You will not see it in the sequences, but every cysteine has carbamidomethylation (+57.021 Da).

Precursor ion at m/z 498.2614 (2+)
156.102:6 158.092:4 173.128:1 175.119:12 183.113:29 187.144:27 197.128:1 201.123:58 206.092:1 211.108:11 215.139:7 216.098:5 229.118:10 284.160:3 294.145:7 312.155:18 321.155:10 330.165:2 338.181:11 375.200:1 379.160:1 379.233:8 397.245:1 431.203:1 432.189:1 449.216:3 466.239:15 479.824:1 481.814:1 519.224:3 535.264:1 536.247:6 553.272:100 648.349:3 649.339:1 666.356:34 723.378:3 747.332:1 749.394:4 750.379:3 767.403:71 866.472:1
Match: EISLSQYR
Confidence in the match: 0.99
Formula: C43H70N12O15 | Calculated mass: 994.5084 Da | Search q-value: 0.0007 | Measured neutral mass: 994.508 Da | Order taken from the database: I2-S3
Peak annotations: 158.092: y1-NH3, 173.128: int. IS-CO, 175.119: y1, 183.113: int. IS-H2O, 201.123: int. IS, 215.139: a2, 216.098: int. SQ, 312.155: b3-H2O, 321.155: y2-NH3, 330.165: b3, 338.181: y2, 379.160: int. SQY, 449.216: y3-NH3, 466.239: y3, 535.264: y4-H2O, 536.247: y4-NH3, 553.272: y4, 648.349: y5-H2O, 666.356: y5, 866.472: y7

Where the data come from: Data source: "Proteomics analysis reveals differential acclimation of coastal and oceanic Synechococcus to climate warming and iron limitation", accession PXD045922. Sample details: organism: Synechococcus sp; material: cells; medium: Aquil synthetic seawater. The digestion used trypsin. What were the spectra measured on? Q Exactive.